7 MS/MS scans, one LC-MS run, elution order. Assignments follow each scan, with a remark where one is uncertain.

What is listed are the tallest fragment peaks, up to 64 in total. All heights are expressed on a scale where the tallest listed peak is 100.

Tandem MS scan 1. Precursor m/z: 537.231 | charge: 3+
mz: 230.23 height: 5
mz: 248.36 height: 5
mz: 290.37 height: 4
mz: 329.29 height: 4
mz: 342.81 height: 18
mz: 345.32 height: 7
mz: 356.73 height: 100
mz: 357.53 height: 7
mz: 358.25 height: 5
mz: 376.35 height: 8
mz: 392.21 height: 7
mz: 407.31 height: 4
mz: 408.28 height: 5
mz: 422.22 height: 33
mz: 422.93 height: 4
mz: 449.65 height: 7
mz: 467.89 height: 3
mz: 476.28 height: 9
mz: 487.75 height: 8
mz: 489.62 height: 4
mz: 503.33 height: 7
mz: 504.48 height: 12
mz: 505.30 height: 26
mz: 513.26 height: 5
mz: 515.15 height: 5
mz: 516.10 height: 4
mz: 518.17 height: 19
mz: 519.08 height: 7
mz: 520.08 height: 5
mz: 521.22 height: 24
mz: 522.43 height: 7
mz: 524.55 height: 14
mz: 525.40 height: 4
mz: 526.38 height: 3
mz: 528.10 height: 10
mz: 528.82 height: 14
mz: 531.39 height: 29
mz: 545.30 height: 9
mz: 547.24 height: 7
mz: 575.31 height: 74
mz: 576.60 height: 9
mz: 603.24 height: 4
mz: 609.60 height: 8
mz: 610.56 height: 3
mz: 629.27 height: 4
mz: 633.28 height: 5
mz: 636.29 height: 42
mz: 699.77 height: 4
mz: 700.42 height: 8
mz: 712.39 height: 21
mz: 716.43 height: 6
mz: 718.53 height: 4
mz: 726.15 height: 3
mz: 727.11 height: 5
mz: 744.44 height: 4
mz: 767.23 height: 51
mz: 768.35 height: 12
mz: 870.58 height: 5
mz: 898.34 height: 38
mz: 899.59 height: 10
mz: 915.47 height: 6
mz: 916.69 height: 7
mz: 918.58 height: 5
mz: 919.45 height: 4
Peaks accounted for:
- 392.21: y3+
- 521.22: y4+
- 636.29: y5+
- 767.23: y6+
- 898.34: y7+
- 449.65: y7++
- 518.17: y8++
- 633.28: y10++
- 345.32: b1+
- 476.28: b2+
- 575.31: b3+
- 712.39: b4+
- 356.73: b4++
- 422.22: b5++
- 487.75: b6++
- 545.30: b7++
- 609.60: b8++
- 531.39: prec-H2O+++
- 768.35: y6+ iso1
Sequence: (tmt)-N(deam)MVHMMDEC(cam)GR
Probability correct: 0.99
Share of listed intensity explained: 63%

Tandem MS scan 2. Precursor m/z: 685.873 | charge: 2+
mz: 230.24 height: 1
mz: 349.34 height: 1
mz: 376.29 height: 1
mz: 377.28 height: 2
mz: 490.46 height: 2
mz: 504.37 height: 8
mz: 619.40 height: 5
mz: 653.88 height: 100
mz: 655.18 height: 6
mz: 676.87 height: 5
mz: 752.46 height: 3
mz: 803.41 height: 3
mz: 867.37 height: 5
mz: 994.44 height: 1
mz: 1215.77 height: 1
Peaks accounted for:
- 376.29: y1+
- 504.37: y3+
- 377.28: b1+
- 752.46: b4+
- 867.37: b5+
- 349.34: a1+
- 676.87: prec-H2O++
Sequence: (tmt)-FIM(ox)DN(deam)GAK(tmt)
Probability correct: 0.99
Share of listed intensity explained: 17%

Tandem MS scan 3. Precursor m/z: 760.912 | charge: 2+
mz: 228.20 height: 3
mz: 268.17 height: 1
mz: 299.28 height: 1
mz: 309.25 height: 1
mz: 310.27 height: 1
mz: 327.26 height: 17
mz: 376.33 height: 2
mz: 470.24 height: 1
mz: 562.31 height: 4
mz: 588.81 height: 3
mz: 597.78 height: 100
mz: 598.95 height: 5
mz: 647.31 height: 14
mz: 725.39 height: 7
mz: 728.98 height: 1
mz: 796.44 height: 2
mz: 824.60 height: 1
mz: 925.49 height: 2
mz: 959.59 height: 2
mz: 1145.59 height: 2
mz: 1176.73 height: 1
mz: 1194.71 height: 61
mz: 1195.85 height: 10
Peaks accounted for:
- 376.33: y1+
- 562.31: y3+
- 725.39: y4+
- 824.60: y5+
- 925.49: y6+
- 1194.71: y9+
- 597.78: y9++
- 647.31: y10++
- 228.20: b2+
- 327.26: b3+
- 796.44: b8+
- 959.59: b9+
- 1145.59: b11+
- 588.81: y9-H2O++
- 309.25: b3-H2O+
- 299.28: a3+
- 1195.85: y9+ iso1
Sequence: NLVPGDTVYGEK(tmt)
Probability correct: 0.99
Share of listed intensity explained: 96%

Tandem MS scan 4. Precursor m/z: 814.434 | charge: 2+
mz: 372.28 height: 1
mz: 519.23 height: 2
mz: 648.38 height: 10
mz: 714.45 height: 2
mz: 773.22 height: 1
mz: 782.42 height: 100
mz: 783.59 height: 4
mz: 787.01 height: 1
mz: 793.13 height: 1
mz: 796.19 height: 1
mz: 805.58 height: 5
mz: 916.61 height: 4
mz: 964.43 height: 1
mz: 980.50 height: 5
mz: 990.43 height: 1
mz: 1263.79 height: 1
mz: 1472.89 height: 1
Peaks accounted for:
- 980.50: y7+
- 372.28: b2+
- 519.23: b3+
- 648.38: b4+
- 805.58: prec-H2O++
Sequence: (tmt)-AAFEPASMM(ox)AK(tmt)
Probability correct: 0.35
Lower-ranked matches: (tmt)-AAFEPASM(ox)MAK(tmt) (prob. 0.35)

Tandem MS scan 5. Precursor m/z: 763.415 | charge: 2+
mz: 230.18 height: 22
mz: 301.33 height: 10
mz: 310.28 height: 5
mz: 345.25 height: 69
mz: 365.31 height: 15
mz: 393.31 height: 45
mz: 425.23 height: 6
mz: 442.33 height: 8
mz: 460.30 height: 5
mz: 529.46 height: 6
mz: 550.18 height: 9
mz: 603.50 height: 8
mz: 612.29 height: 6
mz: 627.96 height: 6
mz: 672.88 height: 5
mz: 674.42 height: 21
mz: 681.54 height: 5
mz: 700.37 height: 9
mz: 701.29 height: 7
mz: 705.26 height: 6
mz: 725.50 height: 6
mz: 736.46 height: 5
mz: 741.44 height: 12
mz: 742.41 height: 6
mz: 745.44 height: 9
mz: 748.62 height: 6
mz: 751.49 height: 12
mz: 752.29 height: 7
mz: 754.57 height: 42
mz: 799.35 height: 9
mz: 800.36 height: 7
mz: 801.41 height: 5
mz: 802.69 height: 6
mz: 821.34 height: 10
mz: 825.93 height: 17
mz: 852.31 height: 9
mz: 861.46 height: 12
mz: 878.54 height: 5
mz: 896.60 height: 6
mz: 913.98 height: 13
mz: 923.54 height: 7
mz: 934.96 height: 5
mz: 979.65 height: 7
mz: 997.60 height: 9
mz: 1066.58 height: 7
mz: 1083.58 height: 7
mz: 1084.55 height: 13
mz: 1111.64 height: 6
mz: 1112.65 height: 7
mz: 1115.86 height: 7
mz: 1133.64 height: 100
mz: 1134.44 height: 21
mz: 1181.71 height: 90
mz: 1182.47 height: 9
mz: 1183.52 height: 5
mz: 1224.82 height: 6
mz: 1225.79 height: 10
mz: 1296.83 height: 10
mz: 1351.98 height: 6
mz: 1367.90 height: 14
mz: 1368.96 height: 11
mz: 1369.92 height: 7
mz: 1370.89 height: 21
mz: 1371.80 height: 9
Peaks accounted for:
- 345.25: y3+
- 460.30: y4+
- 705.26: y7+
- 852.31: y8+
- 923.54: y9+
- 1133.64: y11+
- 393.31: b1+
- 603.50: b3+
- 674.42: b4+
- 878.54: b6+
- 979.65: b7+
- 1066.58: b8+
- 1181.71: b9+
- 442.33: y4-H2O+
- 365.31: a1+
- 754.57: prec-H2O++
Sequence: (tmt)-YPLAFGTSN(deam)GLR
Probability correct: 0.99
Share of listed intensity explained: 51%

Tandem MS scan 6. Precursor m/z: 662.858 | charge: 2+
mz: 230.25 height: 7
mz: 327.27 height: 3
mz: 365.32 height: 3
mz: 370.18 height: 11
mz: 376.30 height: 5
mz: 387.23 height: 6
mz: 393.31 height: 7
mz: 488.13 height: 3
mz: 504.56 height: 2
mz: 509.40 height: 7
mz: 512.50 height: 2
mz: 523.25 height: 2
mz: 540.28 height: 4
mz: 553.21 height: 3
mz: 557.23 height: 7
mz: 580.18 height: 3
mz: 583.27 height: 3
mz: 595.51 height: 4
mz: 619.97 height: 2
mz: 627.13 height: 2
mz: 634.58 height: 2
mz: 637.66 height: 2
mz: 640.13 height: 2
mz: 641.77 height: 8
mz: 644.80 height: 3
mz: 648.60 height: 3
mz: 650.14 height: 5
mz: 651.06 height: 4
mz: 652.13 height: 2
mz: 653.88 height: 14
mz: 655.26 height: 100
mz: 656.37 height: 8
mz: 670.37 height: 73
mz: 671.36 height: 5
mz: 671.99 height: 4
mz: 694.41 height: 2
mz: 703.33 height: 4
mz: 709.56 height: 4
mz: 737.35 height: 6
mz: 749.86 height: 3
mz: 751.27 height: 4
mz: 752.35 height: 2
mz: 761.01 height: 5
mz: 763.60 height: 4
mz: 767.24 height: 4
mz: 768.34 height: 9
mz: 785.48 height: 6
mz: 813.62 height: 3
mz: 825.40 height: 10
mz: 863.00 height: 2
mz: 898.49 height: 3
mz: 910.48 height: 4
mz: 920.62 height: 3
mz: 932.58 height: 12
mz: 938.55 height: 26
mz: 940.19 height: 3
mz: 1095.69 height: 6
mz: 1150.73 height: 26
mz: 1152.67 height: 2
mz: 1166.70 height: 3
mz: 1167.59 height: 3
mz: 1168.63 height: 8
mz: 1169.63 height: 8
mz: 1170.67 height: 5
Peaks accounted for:
- 387.23: y3+
- 557.23: y5+
- 670.37: y6+
- 785.48: y7+
- 932.58: y8+
- 393.31: b1+
- 655.26: b3+
- 768.34: b4+
- 825.40: b5+
- 938.55: b6+
- 1150.73: b8+
- 370.18: y3-NH3+
- 920.62: b6-H2O+
- 365.32: a1+
- 653.88: prec-H2O++
- 656.37: b3+ iso1
- 671.36: y6+ iso1
Sequence: (tmt)-YFDLGLPN(deam)R
Probability correct: 0.98
Share of listed intensity explained: 65%

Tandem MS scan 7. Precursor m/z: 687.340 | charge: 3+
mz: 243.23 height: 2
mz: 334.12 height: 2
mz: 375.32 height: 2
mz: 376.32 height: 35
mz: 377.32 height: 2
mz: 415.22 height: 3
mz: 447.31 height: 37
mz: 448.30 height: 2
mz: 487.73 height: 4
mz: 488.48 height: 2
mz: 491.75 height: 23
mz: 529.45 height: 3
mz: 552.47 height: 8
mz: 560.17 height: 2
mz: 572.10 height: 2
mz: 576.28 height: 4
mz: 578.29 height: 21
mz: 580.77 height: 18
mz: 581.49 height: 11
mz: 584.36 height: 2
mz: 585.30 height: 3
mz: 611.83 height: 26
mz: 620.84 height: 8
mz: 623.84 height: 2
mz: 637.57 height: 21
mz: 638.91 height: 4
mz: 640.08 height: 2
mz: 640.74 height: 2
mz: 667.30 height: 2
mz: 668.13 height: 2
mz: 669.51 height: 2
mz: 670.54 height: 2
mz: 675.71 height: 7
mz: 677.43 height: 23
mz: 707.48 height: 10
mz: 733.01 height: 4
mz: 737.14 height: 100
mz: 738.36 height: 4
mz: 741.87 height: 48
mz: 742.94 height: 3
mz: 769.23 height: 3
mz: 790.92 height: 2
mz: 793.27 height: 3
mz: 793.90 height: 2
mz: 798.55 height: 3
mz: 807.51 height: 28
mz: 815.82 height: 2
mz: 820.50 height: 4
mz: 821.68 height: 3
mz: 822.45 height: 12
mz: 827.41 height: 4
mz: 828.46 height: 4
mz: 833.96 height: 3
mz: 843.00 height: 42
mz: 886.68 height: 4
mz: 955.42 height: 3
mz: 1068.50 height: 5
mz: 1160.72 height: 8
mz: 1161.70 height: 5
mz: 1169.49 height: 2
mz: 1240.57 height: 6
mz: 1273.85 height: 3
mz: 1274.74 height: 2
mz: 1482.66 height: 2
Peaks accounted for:
- 376.32: y1+
- 447.31: y2+
- 578.29: y3+
- 707.48: y4+
- 820.50: y5+
- 769.23: b6+
- 955.42: b8+
- 1068.50: b9+
- 1169.49: b10+
- 585.30: b10++
- 1240.57: b11+
- 620.84: b11++
- 677.43: b12++
- 1482.66: b13+
- 741.87: b13++
- 807.51: b14++
- 843.00: b15++
- 637.57: y10-H2O++
- 576.28: b10-H2O++
- 611.83: b11-H2O++
- 733.01: b13-H2O++
- 833.96: b15-H2O++
- 377.32: y1+ iso1
- 448.30: y2+ iso1
Sequence: QFFADC(cam)GEITALEMAK(tmt)
Probability correct: 0.99
Share of listed intensity explained: 56%

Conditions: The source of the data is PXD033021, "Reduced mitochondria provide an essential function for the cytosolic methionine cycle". The specimen is from Paratrimastix pyriformis. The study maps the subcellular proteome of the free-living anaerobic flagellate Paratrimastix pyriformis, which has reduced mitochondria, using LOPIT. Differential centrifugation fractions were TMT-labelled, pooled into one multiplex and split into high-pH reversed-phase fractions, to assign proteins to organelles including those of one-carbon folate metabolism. Sample details: material: cells; tmt channels: differential centrifugation subcellular fractions (LOPIT). The digestion used trypsin. Instrument: Orbitrap Fusion (fragmentation by CID). Expect fragment mass errors of up to 0.5 m/z.